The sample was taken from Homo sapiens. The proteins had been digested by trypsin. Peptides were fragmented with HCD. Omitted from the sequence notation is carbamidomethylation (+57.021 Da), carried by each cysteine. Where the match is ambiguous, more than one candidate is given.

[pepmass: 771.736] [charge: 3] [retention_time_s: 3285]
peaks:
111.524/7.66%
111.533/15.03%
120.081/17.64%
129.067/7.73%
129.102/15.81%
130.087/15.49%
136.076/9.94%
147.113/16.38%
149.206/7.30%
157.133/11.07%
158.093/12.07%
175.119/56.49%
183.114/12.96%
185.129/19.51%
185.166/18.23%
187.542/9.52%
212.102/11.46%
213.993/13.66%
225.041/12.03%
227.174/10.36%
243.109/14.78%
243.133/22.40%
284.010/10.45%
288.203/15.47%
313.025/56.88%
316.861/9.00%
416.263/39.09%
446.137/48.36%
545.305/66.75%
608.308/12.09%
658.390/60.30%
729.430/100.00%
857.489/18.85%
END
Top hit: LALNGQGLGATSMNQQALEQLR
P(correct): 90%
Also possible: n/a
Molecular formula: C96H165N31O33S
Calculated mass: 2312.1907 Da
Bond coverage: 8 of 21
Measured neutral mass: 2312.186 Da
Stretches of unproven order: L1-A2, L3-Q15
Peak annotations: 175.119 [y1], 288.203 [y2], 416.263 [y3], 545.305 [y4], 658.390 [y5], 729.430 [y6], 857.489 [y7], 185.129 [b2], 158.093 [y1-17], 157.133 [a2], 129.067 [int GA], 243.109 [int NQ], 243.133 [int LE]